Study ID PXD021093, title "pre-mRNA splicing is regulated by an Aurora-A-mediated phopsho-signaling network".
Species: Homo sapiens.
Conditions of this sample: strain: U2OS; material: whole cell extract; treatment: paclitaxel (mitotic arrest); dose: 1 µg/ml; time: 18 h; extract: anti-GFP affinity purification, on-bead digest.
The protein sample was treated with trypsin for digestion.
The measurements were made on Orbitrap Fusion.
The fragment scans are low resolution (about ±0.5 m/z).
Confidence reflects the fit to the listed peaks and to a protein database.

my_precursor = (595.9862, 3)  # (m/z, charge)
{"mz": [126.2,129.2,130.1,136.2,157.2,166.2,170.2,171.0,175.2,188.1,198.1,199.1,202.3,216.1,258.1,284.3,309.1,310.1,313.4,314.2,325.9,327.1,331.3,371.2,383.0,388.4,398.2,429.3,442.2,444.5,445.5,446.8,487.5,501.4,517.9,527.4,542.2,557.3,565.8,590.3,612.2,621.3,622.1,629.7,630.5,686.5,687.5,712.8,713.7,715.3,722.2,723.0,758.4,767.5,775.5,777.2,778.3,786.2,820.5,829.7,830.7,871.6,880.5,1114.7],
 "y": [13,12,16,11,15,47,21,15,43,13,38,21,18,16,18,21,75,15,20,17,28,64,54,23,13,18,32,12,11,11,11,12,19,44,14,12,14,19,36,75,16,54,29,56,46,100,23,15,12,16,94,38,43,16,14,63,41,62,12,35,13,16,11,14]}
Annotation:
ion	m/z
y1 +R	175.2
y2 +R	331.3
y2^2+	166.2
y6	775.5
y6^2+	388.4
y8^2+ +LI	501.4
y9^2+ +E	565.8
y10^2+ +Q	629.7
y11^2+ +L	686.5
y12^2+ +A	722.2
y13^2+ +Q	786.2
y14^2+ +S	829.7
b2 +QS	216.1
y3-NH3	429.3
y4-NH3	542.2
b2-H2O	198.1
b4-NH3	398.2
a2	188.1
precursor-H2O^3+	590.3
Proposed peptide: QSQALQELISELDRR
How sure: 0.99
Mods: none
Theoretical neutral mass: 1784.9381 Da
Precursor mass error: -0.7 ppm
Source protein: E3 ubiquitin-protein ligase TRIM21 (TRIM21, P19474)
Protein positions: 221-235
Organism: Homo sapiens
Peptide ends: one end was not made by the enzyme
Residues whose order the peaks leave open: S10-D13